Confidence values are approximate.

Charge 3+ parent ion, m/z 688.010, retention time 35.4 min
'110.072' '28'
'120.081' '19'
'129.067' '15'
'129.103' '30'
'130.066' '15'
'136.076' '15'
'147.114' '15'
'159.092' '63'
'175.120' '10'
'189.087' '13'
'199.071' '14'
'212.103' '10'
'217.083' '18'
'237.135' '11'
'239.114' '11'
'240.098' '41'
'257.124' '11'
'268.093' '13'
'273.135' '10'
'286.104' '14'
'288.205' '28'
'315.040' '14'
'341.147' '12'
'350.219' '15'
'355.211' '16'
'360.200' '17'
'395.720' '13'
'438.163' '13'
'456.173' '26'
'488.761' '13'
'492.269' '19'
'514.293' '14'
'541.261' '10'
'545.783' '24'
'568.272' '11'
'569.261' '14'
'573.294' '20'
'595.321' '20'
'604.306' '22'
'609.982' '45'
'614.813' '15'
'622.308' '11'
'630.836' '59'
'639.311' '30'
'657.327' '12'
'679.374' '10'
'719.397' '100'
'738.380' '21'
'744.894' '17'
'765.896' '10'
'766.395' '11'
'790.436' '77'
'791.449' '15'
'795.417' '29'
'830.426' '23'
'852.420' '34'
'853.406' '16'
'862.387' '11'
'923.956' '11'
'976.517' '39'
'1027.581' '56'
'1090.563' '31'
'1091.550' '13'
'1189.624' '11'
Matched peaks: 147.114 [y1 +K] | 355.211 [y3 +HA] | 492.269 [y4 +H] | 719.397 [y7 +GGL] | 360.200 [y7^2] | 790.436 [y8 +A] | 395.720 [y8^2] | 976.517 [y9 +W] | 488.761 [y9^2] | 1090.563 [y10 +N] | 545.783 [y10^2] | 1189.624 [y11 +V] | 595.321 [y11^2] | 630.836 [y12^2 +A] | 129.103 [y1-18] | 110.072 [immonium H] | 159.092 [immonium W]
Candidate peptides:
- (ac)-RQQTDMAVNWAGGLHHAK (0.99)
Modified residues: acetylation on the N-terminus
Share of listed intensity explained: 41%
Cleavages seen: 9 of 17
Protein match: Histone deacetylase 2 (HDAC2, Q92769)
Protein positions: 127-144
Precursor neutral mass: 2061.008 Da
Order not fixed by the main ion series: R1-M6, G12-L14, H16-A17

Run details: Sample species: Homo sapiens. Fragmentation type: HCD.